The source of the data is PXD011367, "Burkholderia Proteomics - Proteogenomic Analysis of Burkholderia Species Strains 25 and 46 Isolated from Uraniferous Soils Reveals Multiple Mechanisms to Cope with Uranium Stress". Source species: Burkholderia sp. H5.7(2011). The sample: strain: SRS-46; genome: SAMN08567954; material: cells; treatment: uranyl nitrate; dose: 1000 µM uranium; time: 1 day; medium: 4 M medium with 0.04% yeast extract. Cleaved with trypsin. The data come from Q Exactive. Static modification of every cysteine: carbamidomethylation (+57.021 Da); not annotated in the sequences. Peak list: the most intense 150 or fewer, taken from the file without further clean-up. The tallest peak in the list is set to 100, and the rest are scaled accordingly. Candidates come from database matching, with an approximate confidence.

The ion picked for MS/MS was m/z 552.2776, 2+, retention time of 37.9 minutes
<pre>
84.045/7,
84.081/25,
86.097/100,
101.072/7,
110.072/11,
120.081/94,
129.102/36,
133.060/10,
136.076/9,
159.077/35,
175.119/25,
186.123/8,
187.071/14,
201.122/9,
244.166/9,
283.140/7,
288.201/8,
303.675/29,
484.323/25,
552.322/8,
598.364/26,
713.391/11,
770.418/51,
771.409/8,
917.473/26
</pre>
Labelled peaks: y1 +R (175.119), y2 +L (288.201), y4 +PV (484.323), y5 +N (598.364), y6 +D (713.391), y7 +G (770.418), y8 +F (917.473), b2 +DA (187.071), a2 (159.077), Imm-L/I (86.097), Imm-F (120.081)
ID: DAFGDNPVLR, probability 0.99
Modified residues: none; Precursor mass error: -0.1 ppm; Share of listed intensity explained: 70%; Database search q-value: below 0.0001; Residues whose order the peaks leave open: D1-A2, P7-V8